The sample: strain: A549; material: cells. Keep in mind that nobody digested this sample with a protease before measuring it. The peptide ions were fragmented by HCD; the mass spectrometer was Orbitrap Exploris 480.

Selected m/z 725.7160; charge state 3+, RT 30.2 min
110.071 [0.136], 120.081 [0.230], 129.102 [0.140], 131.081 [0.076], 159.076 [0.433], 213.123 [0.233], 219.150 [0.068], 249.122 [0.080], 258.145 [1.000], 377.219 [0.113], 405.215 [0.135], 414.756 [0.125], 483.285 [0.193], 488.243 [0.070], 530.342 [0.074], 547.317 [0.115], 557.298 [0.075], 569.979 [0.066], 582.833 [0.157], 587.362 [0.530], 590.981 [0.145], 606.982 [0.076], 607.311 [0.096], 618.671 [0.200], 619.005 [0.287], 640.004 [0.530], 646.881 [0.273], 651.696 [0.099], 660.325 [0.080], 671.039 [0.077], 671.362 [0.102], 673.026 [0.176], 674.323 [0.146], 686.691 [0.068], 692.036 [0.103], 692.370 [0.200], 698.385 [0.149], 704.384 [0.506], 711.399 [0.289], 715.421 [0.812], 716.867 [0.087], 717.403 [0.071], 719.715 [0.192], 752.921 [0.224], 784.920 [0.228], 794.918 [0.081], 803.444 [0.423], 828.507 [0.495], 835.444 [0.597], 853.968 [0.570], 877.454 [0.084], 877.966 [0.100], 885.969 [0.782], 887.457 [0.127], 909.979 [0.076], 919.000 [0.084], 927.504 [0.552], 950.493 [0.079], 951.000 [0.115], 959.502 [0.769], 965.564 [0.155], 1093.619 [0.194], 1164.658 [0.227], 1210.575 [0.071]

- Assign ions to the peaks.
  y5 = 530.342 | y6 = 587.362 | y7 = 715.421 | y8 = 828.507 | y8^2+ = 414.756 | y9 = 965.564 | y9^2+ = 483.285 | y11 = 1093.619 | y11^2+ = 547.317 | y12 = 1164.658 | y12^2+ = 582.833 | y13^2+ = 646.881 | y14^2+ = 711.399 | y15^2+ = 784.920 | y16^2+ = 835.444 | y17^2+ = 885.969 | y18^2+ = 959.502 | y18^3+ = 640.004 | y19^3+ = 673.026 | y20^3+ = 692.036 | b2 = 159.076 | b3 = 258.145 | b4 = 405.215 | b6 = 607.311 | b12 = 1210.575 | b13^2+ = 674.323 | y15-CH4SO^2+ = 752.921 | y16-CH4SO^2+ = 803.444 | y17-CH4SO^2+ = 853.968 | y17-NH3^2+ = 877.454 | y18-CH4SO^2+ = 927.504 | y18-H2O^2+ = 950.493 | a2 = 131.081 | a4 = 377.219 | prec-CH4SO^3+ = 704.384 | prec-H2O^3+ = 719.715 | int FT = 249.122 | imm(H) = 110.071 | imm(F) = 120.081 | y20^3+ isotope = 692.370 | y18-H2O^2+ isotope = 951.000

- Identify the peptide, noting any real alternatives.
  TGVFTTM(ox)EKAGAHLQGGAKRV, firm